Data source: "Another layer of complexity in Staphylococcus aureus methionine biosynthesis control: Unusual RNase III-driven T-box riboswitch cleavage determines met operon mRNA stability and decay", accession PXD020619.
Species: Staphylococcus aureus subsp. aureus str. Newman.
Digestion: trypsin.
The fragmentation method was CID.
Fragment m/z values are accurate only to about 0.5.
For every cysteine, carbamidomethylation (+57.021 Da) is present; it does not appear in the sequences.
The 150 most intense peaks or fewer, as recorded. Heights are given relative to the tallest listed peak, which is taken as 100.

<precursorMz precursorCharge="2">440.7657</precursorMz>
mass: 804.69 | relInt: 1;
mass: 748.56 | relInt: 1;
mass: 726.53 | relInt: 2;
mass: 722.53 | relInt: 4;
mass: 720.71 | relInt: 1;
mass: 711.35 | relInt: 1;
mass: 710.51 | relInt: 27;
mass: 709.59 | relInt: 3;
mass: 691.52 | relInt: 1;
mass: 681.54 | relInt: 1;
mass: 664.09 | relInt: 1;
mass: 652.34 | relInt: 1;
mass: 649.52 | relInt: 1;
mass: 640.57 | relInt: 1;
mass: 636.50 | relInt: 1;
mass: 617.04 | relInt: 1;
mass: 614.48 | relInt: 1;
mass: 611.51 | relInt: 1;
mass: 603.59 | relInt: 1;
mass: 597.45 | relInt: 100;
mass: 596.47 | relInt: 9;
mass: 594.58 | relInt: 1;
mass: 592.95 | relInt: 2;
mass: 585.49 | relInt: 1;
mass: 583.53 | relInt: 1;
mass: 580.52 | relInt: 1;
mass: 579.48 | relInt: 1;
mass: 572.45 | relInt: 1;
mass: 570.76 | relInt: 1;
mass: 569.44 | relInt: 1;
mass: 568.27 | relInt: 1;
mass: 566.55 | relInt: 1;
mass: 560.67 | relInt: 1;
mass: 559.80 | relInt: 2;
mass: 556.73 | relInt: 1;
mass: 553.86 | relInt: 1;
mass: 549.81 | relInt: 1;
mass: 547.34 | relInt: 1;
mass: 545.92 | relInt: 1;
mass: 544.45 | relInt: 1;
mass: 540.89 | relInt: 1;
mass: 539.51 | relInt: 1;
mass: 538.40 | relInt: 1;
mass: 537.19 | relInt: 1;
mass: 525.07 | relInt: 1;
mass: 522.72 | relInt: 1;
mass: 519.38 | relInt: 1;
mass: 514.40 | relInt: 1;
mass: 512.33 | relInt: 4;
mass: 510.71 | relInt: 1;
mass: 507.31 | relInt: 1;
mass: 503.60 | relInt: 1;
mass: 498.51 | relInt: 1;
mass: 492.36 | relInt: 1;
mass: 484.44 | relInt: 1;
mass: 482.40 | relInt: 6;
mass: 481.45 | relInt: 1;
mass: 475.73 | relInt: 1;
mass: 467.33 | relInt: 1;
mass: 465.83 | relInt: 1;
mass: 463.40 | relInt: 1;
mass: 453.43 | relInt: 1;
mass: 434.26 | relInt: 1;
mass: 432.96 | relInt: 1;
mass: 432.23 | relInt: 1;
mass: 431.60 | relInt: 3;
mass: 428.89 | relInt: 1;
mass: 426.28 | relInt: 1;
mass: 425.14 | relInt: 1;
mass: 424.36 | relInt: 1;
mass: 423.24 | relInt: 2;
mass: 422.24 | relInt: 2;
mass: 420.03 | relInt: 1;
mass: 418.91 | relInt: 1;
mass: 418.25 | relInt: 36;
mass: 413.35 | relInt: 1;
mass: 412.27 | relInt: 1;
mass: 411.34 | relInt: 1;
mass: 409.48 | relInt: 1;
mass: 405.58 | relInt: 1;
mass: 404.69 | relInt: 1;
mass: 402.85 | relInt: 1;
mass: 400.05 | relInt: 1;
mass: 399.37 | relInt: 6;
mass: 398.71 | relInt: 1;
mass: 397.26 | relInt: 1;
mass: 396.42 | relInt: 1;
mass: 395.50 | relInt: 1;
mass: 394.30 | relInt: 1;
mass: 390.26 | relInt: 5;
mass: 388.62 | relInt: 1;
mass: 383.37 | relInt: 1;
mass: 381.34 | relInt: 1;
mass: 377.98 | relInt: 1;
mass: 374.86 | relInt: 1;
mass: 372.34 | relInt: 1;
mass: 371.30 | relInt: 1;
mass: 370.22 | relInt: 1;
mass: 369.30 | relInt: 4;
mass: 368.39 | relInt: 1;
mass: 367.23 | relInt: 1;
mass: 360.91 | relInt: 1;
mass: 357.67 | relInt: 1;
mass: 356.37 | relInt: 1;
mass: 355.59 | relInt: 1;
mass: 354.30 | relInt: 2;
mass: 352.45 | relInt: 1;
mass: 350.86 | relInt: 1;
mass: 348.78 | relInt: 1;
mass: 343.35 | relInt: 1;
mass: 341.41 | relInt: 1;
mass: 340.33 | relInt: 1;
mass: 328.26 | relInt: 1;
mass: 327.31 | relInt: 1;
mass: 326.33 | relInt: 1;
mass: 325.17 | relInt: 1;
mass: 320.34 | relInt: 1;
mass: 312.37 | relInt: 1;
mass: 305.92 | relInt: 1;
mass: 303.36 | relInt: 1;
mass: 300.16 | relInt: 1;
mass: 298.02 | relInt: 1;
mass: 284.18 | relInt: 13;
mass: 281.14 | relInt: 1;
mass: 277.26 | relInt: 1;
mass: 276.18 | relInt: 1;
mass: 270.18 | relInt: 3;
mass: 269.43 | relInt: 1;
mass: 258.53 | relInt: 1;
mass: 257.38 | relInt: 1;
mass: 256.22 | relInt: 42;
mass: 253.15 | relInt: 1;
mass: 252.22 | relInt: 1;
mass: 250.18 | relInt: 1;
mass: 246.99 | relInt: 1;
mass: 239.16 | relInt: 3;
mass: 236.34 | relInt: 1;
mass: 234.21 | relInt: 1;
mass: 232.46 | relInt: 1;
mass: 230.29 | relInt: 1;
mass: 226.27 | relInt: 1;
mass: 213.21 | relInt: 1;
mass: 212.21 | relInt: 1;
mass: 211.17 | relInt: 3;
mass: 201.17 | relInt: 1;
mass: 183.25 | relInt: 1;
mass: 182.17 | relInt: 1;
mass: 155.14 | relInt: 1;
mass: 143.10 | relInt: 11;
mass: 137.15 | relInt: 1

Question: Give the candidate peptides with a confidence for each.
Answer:
1) AVIDLVDK[+8.0142] - near certain, 99%

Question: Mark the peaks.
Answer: [(143.10, "a2"), (256.22, "a3"), (270.18, "y2"), (284.18, "b3"), (369.30, "y3"), (370.22, "y3 isotope"), (399.37, "b4"), (482.40, "y4"), (512.33, "b5"), (597.45, "y5"), (710.51, "y6"), (711.35, "y6 isotope")]